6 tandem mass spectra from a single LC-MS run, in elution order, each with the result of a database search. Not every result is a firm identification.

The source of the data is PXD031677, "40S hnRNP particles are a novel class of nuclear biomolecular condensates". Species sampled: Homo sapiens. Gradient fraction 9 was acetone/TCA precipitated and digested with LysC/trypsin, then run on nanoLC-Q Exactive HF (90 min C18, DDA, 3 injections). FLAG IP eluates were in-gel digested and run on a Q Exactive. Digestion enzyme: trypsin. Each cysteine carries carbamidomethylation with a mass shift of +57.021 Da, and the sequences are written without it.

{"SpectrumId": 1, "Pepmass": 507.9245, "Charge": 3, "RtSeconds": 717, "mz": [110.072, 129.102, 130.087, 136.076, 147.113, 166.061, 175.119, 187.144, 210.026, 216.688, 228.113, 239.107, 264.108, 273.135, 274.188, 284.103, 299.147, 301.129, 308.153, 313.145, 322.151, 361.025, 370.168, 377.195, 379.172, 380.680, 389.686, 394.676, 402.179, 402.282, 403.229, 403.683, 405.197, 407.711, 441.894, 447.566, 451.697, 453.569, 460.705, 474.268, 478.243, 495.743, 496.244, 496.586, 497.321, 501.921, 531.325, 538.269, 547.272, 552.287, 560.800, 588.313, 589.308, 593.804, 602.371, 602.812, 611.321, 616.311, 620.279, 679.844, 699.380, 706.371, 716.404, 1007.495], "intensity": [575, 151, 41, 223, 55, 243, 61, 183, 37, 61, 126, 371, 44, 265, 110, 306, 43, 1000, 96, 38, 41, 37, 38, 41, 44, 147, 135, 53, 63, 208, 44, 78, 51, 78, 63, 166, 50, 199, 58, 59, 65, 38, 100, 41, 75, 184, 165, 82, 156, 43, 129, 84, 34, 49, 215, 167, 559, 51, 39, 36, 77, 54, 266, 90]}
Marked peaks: y1 +K 147.113, y3 +VR 402.282, y4 +E 531.325, y6 +NA 716.404, y9 +N[-17.0265]GH 1007.495, y10^2 +I 560.800, y11^2 +T 611.321, y12^2 +H 679.844, y12^3 453.569, b2 +YH 301.129, b3 +T 402.179, b7^2 403.683, b8^2 +N 460.705, y1-H2O 129.102, y1-NH3 130.087, y6-NH3 699.380, y9-NH3^2 495.743, y10-NH3^2 552.287, y11-NH3^2 602.812, b7-H2O^2 394.676, b8-H2O^2 451.697, a2 273.135, p-H2O^3 501.921, imm(H) 110.072, imm(Y) 136.076
Top candidate: YHTIN[-17.0265]GHNAEVRK - 70%

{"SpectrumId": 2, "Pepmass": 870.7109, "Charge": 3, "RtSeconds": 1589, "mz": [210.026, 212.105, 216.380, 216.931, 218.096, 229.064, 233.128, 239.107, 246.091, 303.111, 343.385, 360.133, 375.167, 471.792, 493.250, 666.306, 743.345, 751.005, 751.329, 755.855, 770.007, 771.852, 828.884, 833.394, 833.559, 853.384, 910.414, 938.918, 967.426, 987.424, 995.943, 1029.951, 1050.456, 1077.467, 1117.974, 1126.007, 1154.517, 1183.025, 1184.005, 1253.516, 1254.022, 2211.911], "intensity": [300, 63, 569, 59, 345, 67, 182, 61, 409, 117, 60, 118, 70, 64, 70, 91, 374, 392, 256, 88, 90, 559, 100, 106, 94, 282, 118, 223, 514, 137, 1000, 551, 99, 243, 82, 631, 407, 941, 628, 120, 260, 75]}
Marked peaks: y14^2 666.306, y16^2 +PG 743.345, y17^2 +G 771.852, y18^2 +Y 853.384, y19^2 +N 910.414, y20^2 +G 938.918, y21^2 +G 967.426, y22^2 +G 995.943, y23^2 +Y 1077.467, y24^2 +P 1126.007, y25^2 +G 1154.517, y25^3 770.007, y26^2 +G 1183.025, b2 +NM 246.091, b3 +G 303.111, b4 +G 360.133, y22-NH3^2 987.424, b2-NH3 229.064, a2 218.096, GGPY internal 375.167
Top candidate: NMGGPYGGGNYGPGGSGGSGGYGGR[+14.0157]SRY - 15%; NMGGPYGGGNYGPGGSGGSGGYGGRSR[+14.0157]Y - 15%

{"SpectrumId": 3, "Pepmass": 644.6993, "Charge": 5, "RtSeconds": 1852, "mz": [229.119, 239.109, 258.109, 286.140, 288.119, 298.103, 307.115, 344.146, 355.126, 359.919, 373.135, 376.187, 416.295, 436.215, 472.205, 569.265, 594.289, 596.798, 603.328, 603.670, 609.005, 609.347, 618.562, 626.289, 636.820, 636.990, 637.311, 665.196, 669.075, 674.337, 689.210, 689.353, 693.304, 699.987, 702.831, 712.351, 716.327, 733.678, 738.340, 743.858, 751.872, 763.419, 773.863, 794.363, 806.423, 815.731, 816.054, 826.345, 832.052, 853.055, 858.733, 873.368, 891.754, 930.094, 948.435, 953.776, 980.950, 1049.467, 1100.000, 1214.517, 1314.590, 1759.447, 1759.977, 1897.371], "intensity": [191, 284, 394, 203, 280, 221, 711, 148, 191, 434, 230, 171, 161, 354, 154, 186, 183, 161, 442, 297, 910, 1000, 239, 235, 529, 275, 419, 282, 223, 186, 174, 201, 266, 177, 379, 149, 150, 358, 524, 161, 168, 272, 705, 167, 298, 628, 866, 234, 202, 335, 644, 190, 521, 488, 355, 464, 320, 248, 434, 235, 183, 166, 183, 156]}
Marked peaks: y10^2 637.311, y11^2 +M 702.831, y12^2 +A 738.340, y13^2 +A 773.863, y17^2 980.950, y18^2 +H 1049.467, y18^3 699.987, y19^2 +T 1100.000, y19^3 733.678, y21^3 +FV 815.731, y22^3 +E 858.733, y23^3 +V 891.754, y24^3 +D 930.094, y25^3 +A 953.776, b7-H2O 626.289, GEA internal 258.109, ADV internal 286.140, TGE internal 288.119, DVE internal 344.146, GEAD internal 373.135, VEF internal 376.187
Top candidate: ATGEADVEFVTHEDAVAAMSKDKNNM[+15.9949]QHR at M+2 - 75%; ATGEADVEFVTHEDAVAAM[+15.9949]SKDKNNMQHR at M+2 - 5%

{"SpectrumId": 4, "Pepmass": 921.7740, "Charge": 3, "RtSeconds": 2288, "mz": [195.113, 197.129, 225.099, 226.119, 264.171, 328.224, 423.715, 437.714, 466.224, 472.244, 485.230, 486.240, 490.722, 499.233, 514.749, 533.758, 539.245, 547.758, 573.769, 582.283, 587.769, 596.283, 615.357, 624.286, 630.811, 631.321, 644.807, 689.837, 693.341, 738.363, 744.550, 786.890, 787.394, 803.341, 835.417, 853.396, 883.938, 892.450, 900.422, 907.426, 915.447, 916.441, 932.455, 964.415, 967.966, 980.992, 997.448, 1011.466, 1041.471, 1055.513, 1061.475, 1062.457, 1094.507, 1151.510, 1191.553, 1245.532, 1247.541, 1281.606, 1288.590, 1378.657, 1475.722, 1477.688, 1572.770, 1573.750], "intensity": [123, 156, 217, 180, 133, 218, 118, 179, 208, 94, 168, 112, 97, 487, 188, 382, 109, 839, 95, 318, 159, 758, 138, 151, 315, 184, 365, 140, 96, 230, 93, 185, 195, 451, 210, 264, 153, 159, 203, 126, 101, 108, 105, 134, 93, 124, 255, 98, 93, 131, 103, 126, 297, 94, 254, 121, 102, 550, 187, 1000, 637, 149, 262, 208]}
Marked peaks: y3 +PVL 328.224, y8 835.417, y9 +G 892.450, y10 +Y 1055.513, y12 +PE 1281.606, y13 +P 1378.657, y13^2 689.837, y14 +P 1475.722, y14^2 738.363, y15 +P 1572.770, y15^2 786.890, y17^2 +PP 883.938, y18^2 +P 932.455, y19^2 +P 980.992, b7 803.341, b9 +PP 997.448, b9^2 499.233, b10 +P 1094.507, b10^2 547.758, b11 +P 1191.553, b11^2 596.283, b12 +P 1288.590, b12^2 644.807, b13^2 +P 693.341, b9-NH3^2 490.722, b10-NH3^2 539.245, b11-NH3^2 587.769, PP internal 195.113, PV internal 197.129, PQ internal 226.119, y15^2 isotope 787.394
Top candidate: YGPQYGHPPPPPPPPEYGPHADSPVL - 90%
Error: -4.6 ppm

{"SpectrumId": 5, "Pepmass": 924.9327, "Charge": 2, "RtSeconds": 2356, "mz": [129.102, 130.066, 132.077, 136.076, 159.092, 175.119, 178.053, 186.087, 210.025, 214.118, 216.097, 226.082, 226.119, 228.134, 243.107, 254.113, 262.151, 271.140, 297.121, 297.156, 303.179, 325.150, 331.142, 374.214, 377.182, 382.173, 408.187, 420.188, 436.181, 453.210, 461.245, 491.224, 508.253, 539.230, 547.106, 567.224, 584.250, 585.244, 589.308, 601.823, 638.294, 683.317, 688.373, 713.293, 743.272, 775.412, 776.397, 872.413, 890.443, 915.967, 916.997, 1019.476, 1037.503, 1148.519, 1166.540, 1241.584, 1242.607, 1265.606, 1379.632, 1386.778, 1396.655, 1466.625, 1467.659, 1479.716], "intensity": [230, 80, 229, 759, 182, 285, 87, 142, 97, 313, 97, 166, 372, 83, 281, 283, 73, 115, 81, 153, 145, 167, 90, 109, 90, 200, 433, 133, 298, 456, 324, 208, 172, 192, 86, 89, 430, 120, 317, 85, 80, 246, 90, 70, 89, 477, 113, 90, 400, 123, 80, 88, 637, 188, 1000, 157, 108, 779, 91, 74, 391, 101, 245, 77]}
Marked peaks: y1 +R 175.119, y2 +Q 303.179, y3 +A 374.214, y4 +S 461.245, y5 +Q 589.308, y6 +V 688.373, y7 +S 775.412, y8 +D 890.443, y9 +F 1037.503, y10 +E 1166.540, y11 +V 1265.606, y12 +M 1396.655, b3 +N[-17.0265]GV 254.113, b4 +Q 382.173, b5 +A 453.210, b6 +M 584.250, b7 +V 683.317, y8-H2O 872.413, y9-H2O 1019.476, y10-H2O 1148.519, y12-NH3 1379.632, b5-NH3 436.181, b6-NH3 567.224, a3 226.119, QS internal 216.097, VQ internal 228.134, QAM internal 331.142
Top candidate: N[-17.0265]GVQAMVEFDSVQSAQR - 45%; NGVQ[-17.0265]AMVEFDSVQSAQR - 25%

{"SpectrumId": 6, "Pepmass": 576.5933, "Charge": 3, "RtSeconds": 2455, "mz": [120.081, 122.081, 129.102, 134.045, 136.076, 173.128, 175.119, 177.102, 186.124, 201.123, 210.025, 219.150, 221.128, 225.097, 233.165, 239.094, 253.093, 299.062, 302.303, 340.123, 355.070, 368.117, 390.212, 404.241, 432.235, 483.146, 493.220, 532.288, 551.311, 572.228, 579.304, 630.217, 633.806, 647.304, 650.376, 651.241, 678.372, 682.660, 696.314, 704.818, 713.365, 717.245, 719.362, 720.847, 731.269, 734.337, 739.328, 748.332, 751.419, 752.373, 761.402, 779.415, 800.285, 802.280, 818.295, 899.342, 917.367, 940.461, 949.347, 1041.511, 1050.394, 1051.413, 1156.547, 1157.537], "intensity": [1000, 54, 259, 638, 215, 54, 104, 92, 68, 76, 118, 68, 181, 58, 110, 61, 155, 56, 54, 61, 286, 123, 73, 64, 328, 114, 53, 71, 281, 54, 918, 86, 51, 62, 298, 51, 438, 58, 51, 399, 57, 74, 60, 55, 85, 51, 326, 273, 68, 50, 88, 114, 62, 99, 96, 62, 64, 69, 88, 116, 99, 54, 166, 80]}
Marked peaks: y1 +D 134.045, y5 572.228, y7 +DD 802.280, y8 +F 949.347, y9 +T 1050.394, b4 432.235, b5 +F 579.304, b6 +V 678.372, b7 +T 779.415, b7^2 390.212, b9 +FD 1041.511, b10 +D 1156.547, b11^2 +H 647.304, b12^2 +D 704.818, b13^2 +S 748.332, b7-H2O 761.402, b12-NH3^2 696.314, b13-H2O^2 739.328, a4 404.241, a5 551.311, a6 650.376, a7 751.419, VT-CO internal 173.128, VT internal 201.123, DH-CO internal 225.097, DH internal 253.093, HDS internal 340.123, DDH internal 368.117, DDHD internal 483.146, imm(F) 120.081
Top candidate: RGFAFVTFDDHDSVD - 99%
Error: -0.4 ppm